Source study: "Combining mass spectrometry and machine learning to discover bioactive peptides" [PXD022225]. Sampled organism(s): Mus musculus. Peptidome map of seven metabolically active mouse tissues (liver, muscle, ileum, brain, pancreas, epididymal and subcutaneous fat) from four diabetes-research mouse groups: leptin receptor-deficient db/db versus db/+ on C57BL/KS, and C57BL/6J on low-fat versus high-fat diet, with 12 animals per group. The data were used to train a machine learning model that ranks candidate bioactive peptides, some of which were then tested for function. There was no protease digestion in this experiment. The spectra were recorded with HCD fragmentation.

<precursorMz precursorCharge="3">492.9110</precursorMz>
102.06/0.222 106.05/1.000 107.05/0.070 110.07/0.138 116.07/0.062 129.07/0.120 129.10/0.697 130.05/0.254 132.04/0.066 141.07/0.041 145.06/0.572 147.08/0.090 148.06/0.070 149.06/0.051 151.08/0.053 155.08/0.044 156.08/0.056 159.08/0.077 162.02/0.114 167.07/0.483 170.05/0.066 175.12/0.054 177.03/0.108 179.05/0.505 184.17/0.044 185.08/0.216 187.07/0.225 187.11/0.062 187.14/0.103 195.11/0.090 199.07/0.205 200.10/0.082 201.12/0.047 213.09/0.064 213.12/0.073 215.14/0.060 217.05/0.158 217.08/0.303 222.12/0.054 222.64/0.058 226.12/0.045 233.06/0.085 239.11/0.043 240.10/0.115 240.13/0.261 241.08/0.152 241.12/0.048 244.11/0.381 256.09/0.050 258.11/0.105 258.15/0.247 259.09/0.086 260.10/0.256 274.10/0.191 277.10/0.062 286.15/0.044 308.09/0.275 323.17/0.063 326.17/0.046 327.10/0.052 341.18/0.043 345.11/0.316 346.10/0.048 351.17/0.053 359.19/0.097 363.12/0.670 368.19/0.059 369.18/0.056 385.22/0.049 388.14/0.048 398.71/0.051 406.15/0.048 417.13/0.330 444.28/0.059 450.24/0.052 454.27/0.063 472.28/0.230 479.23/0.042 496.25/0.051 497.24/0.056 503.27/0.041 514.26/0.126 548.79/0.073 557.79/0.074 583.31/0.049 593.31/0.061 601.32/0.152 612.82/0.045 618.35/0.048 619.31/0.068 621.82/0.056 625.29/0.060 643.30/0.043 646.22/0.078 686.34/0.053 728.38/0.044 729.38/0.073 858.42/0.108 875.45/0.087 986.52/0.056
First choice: KETIEQEKQAGES
Match confidence: 99%
Monoisotopic mass: 1475.7104 Da
Precursor mass error: +0.5 ppm
Matched intensity: 30%
Neutral mass: 1475.711 Da
Residues the ladder does not order: K1-E2
Identified fragments: 102.06 [immonium E], 106.05 [y1], 217.08 [y2-18], 240.10 [internal-AGE-18], 240.13 [b2-18], 241.12 [b2-17], 258.11 [internal-AGE], 258.15 [b2], 274.10 [y3-18], 341.18 [b3-18], 359.19 [b3], 385.22 [internal-KQAG], 444.28 [a4], 454.27 [b4-18], 472.28 [b4], 514.26 [internal-QEKQ], 548.79 [b9-18^2], 557.79 [b9^2], 583.31 [b5-18], 593.31 [b10^2], 601.32 [b5], 612.82 [b11-18^2], 619.31 [y6], 621.82 [b11^2], 686.34 [b12^2], 729.38 [b6], 858.42 [b7], 986.52 [b8]